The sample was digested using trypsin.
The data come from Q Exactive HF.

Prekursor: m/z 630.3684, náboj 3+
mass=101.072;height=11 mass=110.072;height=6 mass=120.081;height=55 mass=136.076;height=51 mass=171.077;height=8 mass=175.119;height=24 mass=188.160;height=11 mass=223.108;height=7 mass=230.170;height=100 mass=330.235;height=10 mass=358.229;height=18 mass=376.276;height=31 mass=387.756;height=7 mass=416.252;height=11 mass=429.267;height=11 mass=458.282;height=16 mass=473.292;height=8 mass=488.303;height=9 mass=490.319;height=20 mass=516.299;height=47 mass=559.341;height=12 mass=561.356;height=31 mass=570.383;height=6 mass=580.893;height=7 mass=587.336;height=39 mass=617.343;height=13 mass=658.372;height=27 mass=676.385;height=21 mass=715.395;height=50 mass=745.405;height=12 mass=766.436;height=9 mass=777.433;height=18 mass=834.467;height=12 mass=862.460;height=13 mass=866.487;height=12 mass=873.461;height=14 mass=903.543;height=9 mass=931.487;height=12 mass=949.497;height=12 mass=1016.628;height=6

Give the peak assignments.
y1 +R (175.12), y4++ +ELK[TMT6plex] (387.76), y5 +E (903.54), y6 +I (1016.63), y11++ (766.44), b1 +[TMT6plex]-Q (358.23), b2 +A (429.27), b3 +S (516.30), b4 +T (617.34), b5 +Q (745.41), b6 +Q (873.46), a1 (330.24), a3 (488.30), immonium Q (101.07), intact tag (230.17)

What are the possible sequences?
[TMT6plex]-QASTQQIEELK[TMT6plex]R
Estimated probability: 99%

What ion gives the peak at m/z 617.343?
The peak at m/z 617.343 belongs to b4, i.e. the first 4 residues (QAST), charge 1+.

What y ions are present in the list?
y1, y4, y5, y6 and y11.

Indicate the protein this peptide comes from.
Myosin-8 (Myh8, P13542), residues 1309 to 1320.

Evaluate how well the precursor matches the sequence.
Calc. m/z 630.3667, error +2.6 ppm.